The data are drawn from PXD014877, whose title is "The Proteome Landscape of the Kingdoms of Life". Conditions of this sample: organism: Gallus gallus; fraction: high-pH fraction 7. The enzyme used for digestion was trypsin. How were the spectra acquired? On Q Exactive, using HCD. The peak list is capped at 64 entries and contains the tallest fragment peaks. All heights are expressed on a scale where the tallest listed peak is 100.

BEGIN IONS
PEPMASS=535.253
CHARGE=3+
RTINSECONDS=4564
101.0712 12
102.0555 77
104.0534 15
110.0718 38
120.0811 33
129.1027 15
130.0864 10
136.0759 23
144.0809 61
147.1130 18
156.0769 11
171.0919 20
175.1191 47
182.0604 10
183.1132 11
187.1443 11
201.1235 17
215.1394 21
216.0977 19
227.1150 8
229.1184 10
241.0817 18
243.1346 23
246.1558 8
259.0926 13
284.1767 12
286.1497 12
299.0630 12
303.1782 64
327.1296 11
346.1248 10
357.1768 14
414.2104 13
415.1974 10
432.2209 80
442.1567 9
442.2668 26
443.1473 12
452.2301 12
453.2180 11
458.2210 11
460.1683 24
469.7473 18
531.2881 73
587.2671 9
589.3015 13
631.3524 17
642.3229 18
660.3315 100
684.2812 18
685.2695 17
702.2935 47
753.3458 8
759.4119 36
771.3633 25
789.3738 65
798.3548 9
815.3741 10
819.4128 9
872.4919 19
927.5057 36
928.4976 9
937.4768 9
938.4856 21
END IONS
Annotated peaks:
ion	m/z
y1	175.12
y2	303.18
y3	432.22
y4	531.29
y5	660.33
y6	789.37
b2	243.13
b3	357.18
b4	458.22
b5	587.27
b6	702.29
b7	815.37
y2-NH3	286.15
y3-H2O	414.21
y3-NH3	415.20
y5-H2O	642.32
y6-H2O	771.36
b6-H2O	684.28
b6-NH3	685.27
b7-NH3	798.35
a2	215.14
int. DI-CO	201.12
int. NT	216.10
int. DI	229.12
int. EE-H2O	241.08
int. EE	259.09
int. TED	346.12
int. NTED	460.17
immonium Q	101.07
immonium E	102.06
Potential peptides:
- LENTEDIEEVEQR 0.99
Mods: none
Elemental formula: C65H106N18O29
Theoretical neutral mass: 1602.7373 Da
Explained intensity: 60%
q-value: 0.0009
Species: Gallus gallus
Precursor neutral mass: 1602.737 Da